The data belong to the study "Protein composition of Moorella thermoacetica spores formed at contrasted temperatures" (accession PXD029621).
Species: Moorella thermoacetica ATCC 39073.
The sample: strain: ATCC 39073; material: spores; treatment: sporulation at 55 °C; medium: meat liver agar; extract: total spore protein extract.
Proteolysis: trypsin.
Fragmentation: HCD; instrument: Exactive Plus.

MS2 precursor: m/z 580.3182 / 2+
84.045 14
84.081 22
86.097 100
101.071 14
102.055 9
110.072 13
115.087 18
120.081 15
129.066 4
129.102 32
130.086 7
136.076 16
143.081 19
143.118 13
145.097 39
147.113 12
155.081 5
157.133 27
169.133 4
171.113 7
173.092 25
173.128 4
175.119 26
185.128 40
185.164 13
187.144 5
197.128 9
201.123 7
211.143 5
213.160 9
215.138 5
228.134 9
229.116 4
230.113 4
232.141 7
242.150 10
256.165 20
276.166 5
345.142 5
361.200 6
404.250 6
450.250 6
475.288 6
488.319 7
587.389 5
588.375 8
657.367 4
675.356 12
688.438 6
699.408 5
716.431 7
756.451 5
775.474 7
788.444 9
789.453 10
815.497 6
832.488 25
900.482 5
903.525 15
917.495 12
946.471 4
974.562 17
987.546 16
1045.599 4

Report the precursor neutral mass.
First m/z − 1.00728, then × 2: 1158.622 Da.

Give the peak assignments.
84.045: Imm-Q-NH3
84.081: Imm-K-NH3
86.097: Imm-L/I
101.071: Imm-Q
129.102: y1-H2O
130.086: y1-NH3
145.097: a2
147.113: y1
155.081: b2-H2O
173.092: b2
230.113: b3
345.142: b4
404.250: y4
475.288: y5
588.375: y6
699.408: y7-NH3
716.431: y7
815.497: y8
987.546: y10

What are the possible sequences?
TAGDVQLASGLK (confidence 99%)
Looks chimeric with: LAAAGSTVLVTR (2+, m/z 579.85): y1 175.119, b2 185.128, b3 256.165, y2 276.166, y4 488.319, y5 587.389, y6 688.438, y8 832.488, y9 903.525, y10 974.562, y11 1045.599